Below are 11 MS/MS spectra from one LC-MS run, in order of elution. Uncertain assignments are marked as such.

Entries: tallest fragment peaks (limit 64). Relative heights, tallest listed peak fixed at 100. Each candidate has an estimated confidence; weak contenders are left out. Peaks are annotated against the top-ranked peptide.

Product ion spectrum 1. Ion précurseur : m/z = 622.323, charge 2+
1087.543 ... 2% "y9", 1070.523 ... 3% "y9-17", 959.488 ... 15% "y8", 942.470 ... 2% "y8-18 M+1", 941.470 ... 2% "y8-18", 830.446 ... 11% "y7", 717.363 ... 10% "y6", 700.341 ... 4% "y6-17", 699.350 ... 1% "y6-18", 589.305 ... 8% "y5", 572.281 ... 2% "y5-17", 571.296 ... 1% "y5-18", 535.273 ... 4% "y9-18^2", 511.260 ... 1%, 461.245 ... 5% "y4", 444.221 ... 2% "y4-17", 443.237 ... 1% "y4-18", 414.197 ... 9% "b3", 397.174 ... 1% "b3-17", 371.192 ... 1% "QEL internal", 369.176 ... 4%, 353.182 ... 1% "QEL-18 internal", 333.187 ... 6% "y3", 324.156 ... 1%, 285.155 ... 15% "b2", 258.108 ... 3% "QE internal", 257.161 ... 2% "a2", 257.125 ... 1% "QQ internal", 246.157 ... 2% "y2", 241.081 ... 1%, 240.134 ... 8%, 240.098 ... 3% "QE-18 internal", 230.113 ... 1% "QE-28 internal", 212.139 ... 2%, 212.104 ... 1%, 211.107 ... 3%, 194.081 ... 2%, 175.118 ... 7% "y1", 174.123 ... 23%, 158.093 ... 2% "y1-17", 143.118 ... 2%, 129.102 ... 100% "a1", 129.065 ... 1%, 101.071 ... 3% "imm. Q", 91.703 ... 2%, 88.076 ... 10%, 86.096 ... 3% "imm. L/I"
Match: (cam)-VQELQQQSAR
Assignment confidence: 85%
Observed mass: 1242.631 Da
Residues the ladder does not order: none

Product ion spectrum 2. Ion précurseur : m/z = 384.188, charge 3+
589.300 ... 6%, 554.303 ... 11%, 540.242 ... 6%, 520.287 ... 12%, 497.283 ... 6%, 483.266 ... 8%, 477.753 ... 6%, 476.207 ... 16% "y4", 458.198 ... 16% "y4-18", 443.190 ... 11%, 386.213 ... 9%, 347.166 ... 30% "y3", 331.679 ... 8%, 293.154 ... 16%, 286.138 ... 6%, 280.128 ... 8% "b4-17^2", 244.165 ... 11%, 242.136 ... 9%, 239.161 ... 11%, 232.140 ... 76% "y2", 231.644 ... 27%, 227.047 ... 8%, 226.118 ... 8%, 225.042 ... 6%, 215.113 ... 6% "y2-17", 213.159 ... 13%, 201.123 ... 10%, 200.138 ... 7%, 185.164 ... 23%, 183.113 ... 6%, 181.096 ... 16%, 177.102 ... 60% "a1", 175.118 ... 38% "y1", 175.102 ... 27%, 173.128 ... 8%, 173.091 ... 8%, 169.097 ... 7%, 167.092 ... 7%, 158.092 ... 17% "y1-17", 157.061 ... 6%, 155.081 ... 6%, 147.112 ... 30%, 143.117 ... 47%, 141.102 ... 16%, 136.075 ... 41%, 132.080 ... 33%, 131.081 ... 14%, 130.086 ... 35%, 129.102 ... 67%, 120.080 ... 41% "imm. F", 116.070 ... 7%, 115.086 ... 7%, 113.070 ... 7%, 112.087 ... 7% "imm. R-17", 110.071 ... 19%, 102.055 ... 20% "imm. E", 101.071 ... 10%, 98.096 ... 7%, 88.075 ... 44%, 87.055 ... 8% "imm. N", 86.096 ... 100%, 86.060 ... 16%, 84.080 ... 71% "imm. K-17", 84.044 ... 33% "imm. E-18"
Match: (cam)-FKENVEDGR
Assignment confidence: 70%
Observed mass: 1149.542 Da

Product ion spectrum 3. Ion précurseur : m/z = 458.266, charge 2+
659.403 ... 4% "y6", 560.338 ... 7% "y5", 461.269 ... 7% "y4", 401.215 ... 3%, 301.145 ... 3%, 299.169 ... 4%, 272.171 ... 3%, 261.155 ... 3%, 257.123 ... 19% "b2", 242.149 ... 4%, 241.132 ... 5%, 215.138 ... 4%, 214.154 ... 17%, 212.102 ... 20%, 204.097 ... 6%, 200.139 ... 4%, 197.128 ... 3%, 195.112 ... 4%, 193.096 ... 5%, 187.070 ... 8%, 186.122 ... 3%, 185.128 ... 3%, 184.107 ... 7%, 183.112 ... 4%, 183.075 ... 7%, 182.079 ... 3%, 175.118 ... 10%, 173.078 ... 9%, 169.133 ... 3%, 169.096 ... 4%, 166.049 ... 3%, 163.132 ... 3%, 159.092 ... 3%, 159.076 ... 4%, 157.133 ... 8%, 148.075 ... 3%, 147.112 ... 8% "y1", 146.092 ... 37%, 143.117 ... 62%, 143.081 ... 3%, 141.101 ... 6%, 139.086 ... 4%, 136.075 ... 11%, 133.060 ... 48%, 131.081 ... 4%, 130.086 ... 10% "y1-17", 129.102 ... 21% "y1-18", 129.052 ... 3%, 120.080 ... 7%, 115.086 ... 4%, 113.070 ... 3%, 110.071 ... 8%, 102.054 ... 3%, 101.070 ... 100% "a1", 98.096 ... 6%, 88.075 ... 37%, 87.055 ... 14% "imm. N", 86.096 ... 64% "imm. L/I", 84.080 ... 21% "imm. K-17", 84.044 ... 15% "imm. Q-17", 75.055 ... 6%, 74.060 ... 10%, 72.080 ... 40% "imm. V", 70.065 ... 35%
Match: (cam)-AQVVSNLK
Assignment confidence: 50%
Observed mass: 914.517 Da

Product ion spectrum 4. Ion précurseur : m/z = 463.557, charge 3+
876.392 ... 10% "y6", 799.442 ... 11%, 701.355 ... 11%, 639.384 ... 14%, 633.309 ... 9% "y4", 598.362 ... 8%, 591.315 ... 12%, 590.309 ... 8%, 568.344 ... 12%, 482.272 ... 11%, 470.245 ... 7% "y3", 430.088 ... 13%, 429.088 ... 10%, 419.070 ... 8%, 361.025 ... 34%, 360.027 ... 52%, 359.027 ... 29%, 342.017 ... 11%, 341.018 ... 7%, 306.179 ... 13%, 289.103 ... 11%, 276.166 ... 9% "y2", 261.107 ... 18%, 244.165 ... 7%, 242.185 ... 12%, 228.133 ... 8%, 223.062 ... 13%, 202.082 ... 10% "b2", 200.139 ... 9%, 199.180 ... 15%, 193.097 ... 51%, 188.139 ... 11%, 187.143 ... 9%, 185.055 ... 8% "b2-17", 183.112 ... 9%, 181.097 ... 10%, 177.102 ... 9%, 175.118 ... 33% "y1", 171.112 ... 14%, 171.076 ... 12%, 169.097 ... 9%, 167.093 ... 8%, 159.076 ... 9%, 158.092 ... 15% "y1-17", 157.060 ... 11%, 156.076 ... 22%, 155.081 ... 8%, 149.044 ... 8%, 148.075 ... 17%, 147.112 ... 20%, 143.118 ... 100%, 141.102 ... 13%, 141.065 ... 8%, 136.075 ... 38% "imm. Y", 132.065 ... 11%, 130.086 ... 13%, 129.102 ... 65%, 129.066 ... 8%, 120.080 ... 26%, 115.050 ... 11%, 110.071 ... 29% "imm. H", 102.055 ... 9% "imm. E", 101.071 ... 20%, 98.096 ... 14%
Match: SNPTLNEYH(cam)TR
Assignment confidence: 75%
Observed mass: 1387.649 Da

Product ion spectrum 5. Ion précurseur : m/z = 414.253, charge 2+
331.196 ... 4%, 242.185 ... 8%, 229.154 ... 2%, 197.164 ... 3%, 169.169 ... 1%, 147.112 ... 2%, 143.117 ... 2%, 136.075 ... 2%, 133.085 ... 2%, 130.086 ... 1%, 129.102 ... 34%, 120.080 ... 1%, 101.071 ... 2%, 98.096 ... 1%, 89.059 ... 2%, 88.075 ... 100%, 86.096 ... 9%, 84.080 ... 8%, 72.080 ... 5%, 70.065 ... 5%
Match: none found
Observed mass: 826.491 Da

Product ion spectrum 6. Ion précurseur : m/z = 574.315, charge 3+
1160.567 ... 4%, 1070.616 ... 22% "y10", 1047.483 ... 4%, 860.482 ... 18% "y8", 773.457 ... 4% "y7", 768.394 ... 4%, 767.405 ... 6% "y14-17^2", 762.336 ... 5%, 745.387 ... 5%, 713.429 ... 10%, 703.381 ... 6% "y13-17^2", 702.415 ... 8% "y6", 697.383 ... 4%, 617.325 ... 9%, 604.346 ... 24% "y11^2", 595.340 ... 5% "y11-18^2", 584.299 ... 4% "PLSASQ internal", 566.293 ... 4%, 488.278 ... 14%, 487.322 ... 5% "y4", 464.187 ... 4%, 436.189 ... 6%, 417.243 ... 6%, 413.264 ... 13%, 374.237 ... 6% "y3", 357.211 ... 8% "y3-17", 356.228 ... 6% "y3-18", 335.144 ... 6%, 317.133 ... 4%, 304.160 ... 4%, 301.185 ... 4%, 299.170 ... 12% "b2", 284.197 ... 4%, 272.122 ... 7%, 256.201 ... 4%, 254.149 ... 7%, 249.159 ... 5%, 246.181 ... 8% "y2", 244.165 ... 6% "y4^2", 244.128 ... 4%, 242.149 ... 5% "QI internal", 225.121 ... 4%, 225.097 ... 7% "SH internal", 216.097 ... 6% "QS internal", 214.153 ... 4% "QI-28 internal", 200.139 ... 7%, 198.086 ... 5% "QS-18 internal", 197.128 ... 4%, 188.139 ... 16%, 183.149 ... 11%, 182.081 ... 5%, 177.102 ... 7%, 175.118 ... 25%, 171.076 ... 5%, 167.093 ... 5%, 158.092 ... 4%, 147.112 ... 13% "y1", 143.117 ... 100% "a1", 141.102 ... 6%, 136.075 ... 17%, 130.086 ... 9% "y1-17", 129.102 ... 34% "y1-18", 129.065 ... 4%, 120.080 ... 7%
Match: (cam)-LQQSHPLSASQIQVK
Assignment confidence: 70%
Observed mass: 1719.923 Da

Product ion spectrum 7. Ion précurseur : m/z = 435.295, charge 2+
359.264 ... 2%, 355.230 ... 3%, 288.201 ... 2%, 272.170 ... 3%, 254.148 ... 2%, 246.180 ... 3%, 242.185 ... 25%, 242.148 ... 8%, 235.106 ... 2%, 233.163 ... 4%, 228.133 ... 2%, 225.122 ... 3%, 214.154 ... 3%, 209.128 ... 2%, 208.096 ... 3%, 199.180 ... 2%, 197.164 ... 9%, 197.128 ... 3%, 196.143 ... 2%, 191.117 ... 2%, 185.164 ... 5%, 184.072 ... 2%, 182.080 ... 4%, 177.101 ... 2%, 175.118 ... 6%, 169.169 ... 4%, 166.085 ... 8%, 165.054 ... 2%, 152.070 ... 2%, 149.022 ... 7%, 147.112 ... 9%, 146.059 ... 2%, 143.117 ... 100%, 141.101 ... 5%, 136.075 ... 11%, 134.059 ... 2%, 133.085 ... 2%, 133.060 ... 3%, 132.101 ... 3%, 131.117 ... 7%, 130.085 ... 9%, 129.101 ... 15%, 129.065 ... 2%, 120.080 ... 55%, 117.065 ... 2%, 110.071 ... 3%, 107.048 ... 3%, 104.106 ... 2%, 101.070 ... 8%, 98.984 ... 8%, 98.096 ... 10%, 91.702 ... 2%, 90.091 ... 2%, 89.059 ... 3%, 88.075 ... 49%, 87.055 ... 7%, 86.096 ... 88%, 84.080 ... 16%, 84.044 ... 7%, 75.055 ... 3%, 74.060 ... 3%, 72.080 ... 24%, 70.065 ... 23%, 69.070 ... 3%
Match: unidentified
Observed mass: 868.575 Da

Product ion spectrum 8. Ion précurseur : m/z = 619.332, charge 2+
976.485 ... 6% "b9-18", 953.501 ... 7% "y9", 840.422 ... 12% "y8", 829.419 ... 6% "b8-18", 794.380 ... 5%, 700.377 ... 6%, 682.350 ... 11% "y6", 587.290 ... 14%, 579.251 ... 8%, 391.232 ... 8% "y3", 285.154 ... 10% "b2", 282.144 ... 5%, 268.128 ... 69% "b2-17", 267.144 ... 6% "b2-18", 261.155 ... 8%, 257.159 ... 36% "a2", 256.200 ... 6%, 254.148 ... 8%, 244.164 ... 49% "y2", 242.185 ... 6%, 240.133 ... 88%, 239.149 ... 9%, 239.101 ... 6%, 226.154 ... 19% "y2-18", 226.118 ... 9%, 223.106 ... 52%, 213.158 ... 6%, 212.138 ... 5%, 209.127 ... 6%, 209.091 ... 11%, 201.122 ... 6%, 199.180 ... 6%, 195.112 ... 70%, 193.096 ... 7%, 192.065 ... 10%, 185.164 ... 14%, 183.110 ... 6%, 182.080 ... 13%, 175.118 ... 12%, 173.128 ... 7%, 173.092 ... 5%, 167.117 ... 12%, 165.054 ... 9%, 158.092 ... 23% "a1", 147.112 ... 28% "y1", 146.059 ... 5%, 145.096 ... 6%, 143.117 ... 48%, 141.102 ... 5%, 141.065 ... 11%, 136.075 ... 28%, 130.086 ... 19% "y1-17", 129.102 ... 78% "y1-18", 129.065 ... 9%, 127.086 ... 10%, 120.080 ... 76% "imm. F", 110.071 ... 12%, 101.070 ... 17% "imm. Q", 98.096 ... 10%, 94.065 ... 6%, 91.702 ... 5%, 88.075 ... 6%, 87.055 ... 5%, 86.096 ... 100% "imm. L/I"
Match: (cam)-QVIGTGSFFPK
Assignment confidence: 30%
Observed mass: 1236.649 Da

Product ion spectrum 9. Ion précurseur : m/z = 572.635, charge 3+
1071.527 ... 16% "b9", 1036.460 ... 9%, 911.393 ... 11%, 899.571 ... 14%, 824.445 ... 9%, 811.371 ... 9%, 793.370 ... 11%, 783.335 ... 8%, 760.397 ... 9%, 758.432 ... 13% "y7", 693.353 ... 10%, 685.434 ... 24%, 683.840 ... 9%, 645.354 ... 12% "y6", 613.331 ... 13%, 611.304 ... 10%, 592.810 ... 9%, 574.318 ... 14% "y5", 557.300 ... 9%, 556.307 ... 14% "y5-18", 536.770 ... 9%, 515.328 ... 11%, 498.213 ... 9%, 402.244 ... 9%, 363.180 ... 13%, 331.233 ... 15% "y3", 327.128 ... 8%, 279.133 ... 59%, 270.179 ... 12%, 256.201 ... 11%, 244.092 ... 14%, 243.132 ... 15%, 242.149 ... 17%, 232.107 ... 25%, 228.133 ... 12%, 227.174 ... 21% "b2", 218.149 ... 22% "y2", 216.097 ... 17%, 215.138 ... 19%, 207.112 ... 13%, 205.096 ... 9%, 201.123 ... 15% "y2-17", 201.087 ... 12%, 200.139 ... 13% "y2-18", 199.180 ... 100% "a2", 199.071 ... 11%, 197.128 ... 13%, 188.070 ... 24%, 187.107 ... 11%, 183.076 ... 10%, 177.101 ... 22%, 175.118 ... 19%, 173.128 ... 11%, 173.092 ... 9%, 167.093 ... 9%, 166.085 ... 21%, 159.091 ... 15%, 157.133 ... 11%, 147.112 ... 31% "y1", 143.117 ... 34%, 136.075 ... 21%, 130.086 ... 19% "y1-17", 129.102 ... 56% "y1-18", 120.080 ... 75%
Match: LLEALDDM(cam)LAQDIAK
Assignment confidence: 5%
Alternatives: (cam)-LLEALDDMLAQDIAK (5%); LLE(cam)ALDDMLAQDIAK (5%); LLEALD(cam)DMLAQDIAK (5%)
Localization is not certain.
Observed mass: 1714.883 Da

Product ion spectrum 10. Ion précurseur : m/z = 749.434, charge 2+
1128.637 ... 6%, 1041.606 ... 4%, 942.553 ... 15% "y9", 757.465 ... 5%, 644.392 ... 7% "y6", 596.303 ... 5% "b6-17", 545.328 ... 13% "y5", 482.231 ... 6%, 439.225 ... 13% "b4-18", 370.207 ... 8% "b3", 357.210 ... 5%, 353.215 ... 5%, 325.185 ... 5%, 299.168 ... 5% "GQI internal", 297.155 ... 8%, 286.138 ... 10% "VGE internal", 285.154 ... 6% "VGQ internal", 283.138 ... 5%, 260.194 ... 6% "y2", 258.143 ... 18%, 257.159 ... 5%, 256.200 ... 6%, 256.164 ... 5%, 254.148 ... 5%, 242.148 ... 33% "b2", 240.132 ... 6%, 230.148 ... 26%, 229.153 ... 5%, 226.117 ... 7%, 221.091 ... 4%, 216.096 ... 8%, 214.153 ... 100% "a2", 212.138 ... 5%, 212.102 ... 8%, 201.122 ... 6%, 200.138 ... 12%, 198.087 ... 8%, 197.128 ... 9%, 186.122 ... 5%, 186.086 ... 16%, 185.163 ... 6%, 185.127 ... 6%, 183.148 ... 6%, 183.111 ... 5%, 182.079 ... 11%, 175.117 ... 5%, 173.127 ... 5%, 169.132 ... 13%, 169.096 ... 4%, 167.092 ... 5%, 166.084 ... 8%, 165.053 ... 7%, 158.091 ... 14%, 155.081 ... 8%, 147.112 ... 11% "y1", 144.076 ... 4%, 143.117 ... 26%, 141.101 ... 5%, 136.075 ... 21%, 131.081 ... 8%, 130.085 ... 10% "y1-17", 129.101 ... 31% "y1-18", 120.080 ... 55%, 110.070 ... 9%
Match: (cam)-ALQSVGQIVGEVLK
Assignment confidence: 70%
Observed mass: 1496.853 Da

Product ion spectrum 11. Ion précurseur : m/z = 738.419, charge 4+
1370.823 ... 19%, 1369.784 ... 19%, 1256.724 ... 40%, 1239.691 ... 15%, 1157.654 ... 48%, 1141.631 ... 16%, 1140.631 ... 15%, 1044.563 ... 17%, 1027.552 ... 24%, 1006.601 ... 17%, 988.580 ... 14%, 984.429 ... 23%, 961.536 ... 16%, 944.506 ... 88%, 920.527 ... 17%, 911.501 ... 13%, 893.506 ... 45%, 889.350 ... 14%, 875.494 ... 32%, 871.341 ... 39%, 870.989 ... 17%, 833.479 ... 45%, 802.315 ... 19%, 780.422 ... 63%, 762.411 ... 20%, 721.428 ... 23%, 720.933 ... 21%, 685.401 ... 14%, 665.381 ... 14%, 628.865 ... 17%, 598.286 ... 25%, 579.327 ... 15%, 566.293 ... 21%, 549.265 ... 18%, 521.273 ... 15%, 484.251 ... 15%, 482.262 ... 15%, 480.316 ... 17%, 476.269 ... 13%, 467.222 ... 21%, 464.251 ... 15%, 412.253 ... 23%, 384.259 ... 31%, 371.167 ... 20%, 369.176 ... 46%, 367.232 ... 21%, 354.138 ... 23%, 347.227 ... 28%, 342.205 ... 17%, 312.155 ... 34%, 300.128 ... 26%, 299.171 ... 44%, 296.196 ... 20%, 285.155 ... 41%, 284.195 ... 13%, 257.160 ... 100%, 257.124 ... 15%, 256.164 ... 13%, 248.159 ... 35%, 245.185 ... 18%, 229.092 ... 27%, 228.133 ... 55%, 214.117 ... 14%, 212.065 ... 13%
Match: none found
Observed mass: 2949.647 Da

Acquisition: Proteins were cut into peptides with trypsin. Note that fragmentation was by HCD.